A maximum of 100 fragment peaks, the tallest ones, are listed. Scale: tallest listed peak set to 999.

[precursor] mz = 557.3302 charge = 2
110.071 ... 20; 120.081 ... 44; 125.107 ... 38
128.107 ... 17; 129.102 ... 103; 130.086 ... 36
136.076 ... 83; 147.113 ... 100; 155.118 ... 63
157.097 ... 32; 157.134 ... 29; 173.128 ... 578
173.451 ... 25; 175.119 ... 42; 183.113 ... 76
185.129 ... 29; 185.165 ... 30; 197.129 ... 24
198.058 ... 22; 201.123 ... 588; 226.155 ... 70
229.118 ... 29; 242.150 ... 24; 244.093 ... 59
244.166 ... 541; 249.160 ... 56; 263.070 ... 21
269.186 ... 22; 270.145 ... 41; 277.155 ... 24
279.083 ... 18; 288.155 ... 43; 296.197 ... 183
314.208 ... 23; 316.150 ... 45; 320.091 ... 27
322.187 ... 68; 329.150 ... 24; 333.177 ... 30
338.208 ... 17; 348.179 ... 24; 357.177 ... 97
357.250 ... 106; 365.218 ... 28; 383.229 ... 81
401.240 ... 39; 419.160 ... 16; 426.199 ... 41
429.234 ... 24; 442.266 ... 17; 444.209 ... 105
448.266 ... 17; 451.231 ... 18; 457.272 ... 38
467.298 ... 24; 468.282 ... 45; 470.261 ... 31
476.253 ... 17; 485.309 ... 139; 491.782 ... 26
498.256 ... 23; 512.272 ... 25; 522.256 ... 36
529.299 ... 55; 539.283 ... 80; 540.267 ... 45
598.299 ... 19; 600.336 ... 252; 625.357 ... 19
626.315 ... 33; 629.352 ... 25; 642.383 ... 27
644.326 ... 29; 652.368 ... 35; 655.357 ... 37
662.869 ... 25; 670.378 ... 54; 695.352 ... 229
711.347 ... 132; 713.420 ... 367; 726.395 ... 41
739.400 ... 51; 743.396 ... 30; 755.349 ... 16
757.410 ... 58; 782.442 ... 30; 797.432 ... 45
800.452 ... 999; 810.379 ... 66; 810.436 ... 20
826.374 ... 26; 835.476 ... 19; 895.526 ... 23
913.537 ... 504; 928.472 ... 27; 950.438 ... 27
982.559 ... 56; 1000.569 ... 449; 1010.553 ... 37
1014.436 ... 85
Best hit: LSLSLDQLPK
Assignment confidence: confident
Mods: none; Theoretical neutral mass: 1112.6441 Da; Error: +1.5 ppm; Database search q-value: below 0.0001; Residues whose order the peaks leave open: none
Peak identities: y1-H2O = 129.102; y1-NH3 = 130.086; y1 = 147.113; a2 = 173.128; b2-H2O = 183.113; b2 = 201.123; y2-H2O = 226.155; int LD = 229.118; int QL = 242.150; int DQ = 244.093; y2 = 244.166; int SLS-H2O = 270.145; int SLS = 288.155; b3-H2O = 296.197; b3 = 314.208; int SLD = 316.150; int LDQ = 357.177; y3 = 357.250; b4-H2O = 383.229; b4 = 401.240; int LSLD = 429.234; int SLDQ = 444.209; y8-H2O²⁺ = 448.266; y8²⁺ = 457.272; y4-H2O = 467.298; y4-NH3 = 468.282; int LDQL = 470.261; y4 = 485.309; y9-H2O²⁺ = 491.782; y5 = 600.336; b6 = 629.352; y6 = 713.420; b7-H2O = 739.400; b7 = 757.410; y7-H2O = 782.442; y7 = 800.452; y8-H2O = 895.526; y8 = 913.537; y9-H2O = 982.559; y9 = 1000.569

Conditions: Species listed for the study: Sulfurospirillum multivorans and Sulfurospirillum cavolei NBRC 109482. Experimental condition: material: cells; extract: crude extract, short SDS gel cleanup. Digestion enzyme: trypsin. Data were collected with HCD fragmentation on Orbitrap Fusion.